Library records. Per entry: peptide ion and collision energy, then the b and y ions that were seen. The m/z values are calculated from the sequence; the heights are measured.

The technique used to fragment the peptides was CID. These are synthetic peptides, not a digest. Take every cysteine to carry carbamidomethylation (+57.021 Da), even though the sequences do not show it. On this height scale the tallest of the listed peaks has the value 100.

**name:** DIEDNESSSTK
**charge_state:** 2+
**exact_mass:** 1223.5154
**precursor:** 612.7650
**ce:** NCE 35
m/z | intensidade | atribuição
:--- | :--- | :---
1078.417 | 3 | b10
996.412 | 100 | y9
977.369 | 3 | b9
890.337 | 3 | b8
867.369 | 44 | y8
803.305 | 8 | b7
752.342 | 13 | y7
716.273 | 12 | b6
638.299 | 8 | y6
587.231 | 6 | b5
555.251 | 4 | y10 2+
509.257 | 20 | y5
498.709 | 32 | y9 2+
473.188 | 6 | b4
434.188 | 1 | y8 2+
422.225 | 12 | y4
376.675 | 1 | y7 2+
358.161 | 10 | b3
335.193 | 7 | y3
255.132 | 1 | y5 2+
248.160 | 3 | y2
229.118 | 25 | b2

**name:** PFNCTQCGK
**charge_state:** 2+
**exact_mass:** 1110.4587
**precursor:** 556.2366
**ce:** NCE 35
m/z | intensidade | atribuição
:--- | :--- | :---
1014.413 | 19 | y8
965.360 | 2 | b8
908.339 | 3 | b7
867.345 | 100 | y7
753.302 | 25 | y6
748.308 | 4 | b6
620.250 | 2 | b5
593.271 | 15 | y5
519.202 | 6 | b4
507.710 | 8 | y8 2+
492.223 | 8 | y4
434.176 | 3 | y7 2+
377.155 | 1 | y6 2+
364.165 | 14 | y3
359.171 | 11 | b3
297.139 | 1 | y5 2+
245.128 | 20 | b2
204.134 | 4 | y2

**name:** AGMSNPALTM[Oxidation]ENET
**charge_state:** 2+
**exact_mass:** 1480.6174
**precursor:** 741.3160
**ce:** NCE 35
m/z | intensidade | atribuição
:--- | :--- | :---
1362.566 | 3 | b13
1353.566 | 1 | y12
1233.524 | 10 | b12
1222.526 | 3 | y11
1135.494 | 12 | y10
1119.481 | 11 | b11
1021.451 | 100 | y9
990.438 | 12 | b10
924.398 | 3 | y8
853.361 | 35 | y7
843.403 | 31 | b9
742.355 | 1 | b8
639.229 | 36 | y5
629.271 | 32 | b7
558.234 | 6 | b6
492.194 | 16 | y4
461.181 | 48 | b5
363.151 | 4 | y3
347.138 | 5 | b4
260.106 | 2 | b3
249.108 | 3 | y2

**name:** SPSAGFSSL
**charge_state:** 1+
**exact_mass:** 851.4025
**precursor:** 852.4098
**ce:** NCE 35
m/z | intensidade | atribuição
:--- | :--- | :---
765.378 | 12 | y8
721.315 | 47 | b8
668.325 | 54 | y7
634.283 | 62 | b7
581.293 | 49 | y6
547.251 | 100 | b6
510.256 | 16 | y5
453.234 | 7 | y4
400.183 | 12 | b5
343.161 | 10 | b4
306.166 | 6 | y3
272.124 | 1 | b3

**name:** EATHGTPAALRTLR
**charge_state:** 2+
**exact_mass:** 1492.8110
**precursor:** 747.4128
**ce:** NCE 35
m/z | intensidade | atribuição
:--- | :--- | :---
1364.776 | 1 | y13
1319.707 | 17 | b13
1293.739 | 1 | y12
1206.623 | 1 | b12
1105.575 | 5 | b11
1055.632 | 6 | y10
998.611 | 5 | y9
949.474 | 1 | b10
897.563 | 18 | y8
800.510 | 1 | y7
765.353 | 1 | b8
729.473 | 100 | y6
694.315 | 11 | b7
682.891 | 45 | y13 2+
660.357 | 6 | b13 2+
658.436 | 4 | y5
647.373 | 5 | y12 2+
597.263 | 27 | b6
553.291 | 2 | b11 2+
545.352 | 2 | y4
528.320 | 4 | y10 2+
496.215 | 5 | b5
475.241 | 1 | b10 2+
449.285 | 4 | y8 2+
439.194 | 4 | b4
389.251 | 5 | y3
383.180 | 1 | b8 2+
347.661 | 1 | b7 2+
302.135 | 1 | b3
288.203 | 2 | y2

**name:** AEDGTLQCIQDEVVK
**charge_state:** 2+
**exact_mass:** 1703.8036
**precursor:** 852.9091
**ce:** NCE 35
m/z | intensidade | atribuição
:--- | :--- | :---
1558.705 | 12 | b14
1504.731 | 3 | y13
1459.637 | 11 | b13
1389.704 | 6 | y12
1360.568 | 5 | b12
1332.683 | 6 | y11
1231.635 | 46 | y10
1231.526 | 46 | b11
1118.551 | 81 | y9
1116.499 | 10 | b10
990.492 | 100 | y8
988.440 | 14 | b9
875.356 | 6 | b8
830.462 | 28 | y7
817.391 | 3 | y14 2+
752.869 | 26 | y13 2+
717.378 | 39 | y6
715.326 | 16 | b7
695.356 | 7 | y12 2+
666.845 | 2 | y11 2+
616.321 | 3 | y10 2+
589.319 | 19 | y5
587.267 | 10 | b6
559.779 | 5 | y9 2+
474.292 | 16 | y4
474.183 | 16 | b5
373.135 | 1 | b4
345.250 | 5 | y3
316.114 | 2 | b3
246.181 | 3 | y2

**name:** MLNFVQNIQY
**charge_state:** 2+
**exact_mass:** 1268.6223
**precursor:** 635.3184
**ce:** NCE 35
m/z | intensidade | atribuição
:--- | :--- | :---
1088.556 | 72 | b9
1025.505 | 2 | y8
960.497 | 85 | b8
911.462 | 14 | y7
847.413 | 32 | b7
764.394 | 23 | y6
733.370 | 74 | b6
665.325 | 88 | y5
605.312 | 100 | b5
537.267 | 74 | y4
506.243 | 31 | b4
423.224 | 18 | y3
359.175 | 11 | b3
310.140 | 58 | y2
245.132 | 2 | b2
182.081 | 11 | y1

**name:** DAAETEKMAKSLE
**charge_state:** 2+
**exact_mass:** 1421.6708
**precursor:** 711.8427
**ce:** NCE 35
m/z | intensidade | atribuição
:--- | :--- | :---
1275.625 | 3 | b12
1236.614 | 3 | y11
1165.577 | 18 | y10
1162.541 | 12 | b11
1075.509 | 72 | b10
1036.534 | 64 | y9
947.414 | 100 | b9
935.487 | 34 | y8
876.377 | 41 | b8
806.444 | 54 | y7
745.336 | 10 | b7
678.349 | 46 | y6
654.329 | 70 | y12 2+
638.316 | 66 | b12 2+
618.811 | 63 | y11 2+
617.241 | 20 | b6
583.292 | 28 | y10 2+
581.774 | 41 | b11 2+
547.309 | 35 | y5
538.258 | 5 | b10 2+
518.771 | 20 | y9 2+
488.199 | 17 | b5
476.271 | 34 | y4
468.247 | 3 | y8 2+
438.692 | 1 | b8 2+
403.726 | 2 | y7 2+
387.151 | 18 | b4
373.172 | 1 | b7 2+
348.177 | 9 | y3
261.145 | 9 | y2
258.108 | 20 | b3